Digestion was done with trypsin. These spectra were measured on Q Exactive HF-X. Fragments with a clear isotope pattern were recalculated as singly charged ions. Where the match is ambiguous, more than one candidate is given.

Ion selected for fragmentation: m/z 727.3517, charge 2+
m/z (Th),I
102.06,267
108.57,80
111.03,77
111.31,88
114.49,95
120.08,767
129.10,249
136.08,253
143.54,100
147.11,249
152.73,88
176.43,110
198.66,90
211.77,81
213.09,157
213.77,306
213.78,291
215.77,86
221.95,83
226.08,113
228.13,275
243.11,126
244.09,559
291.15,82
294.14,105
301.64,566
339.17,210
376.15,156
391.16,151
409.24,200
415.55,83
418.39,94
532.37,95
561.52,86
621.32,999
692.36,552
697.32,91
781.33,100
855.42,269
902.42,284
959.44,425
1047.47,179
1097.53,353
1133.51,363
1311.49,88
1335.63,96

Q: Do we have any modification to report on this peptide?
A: No modifications to list.

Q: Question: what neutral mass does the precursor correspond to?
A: Using (m/z − 1.00728) × 2, the mass is 1452.689 Da.

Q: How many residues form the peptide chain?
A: The peptide is 12 residues long.

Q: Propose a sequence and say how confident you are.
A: ENLNQYAPDYVK
Confidence: 0.99

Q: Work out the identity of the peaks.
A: 102.06 = a1, 129.10 = y1-H2O, 136.08 = imm(Y), 147.11 = y1, 226.08 = b2-H2O, 244.09 = b2, 339.17 = b3-H2O, 376.15 = int(PDY), 409.24 = y3, 621.32 = y5, 692.36 = y6, 855.42 = y7, 1097.53 = y9

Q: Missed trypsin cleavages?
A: None were missed.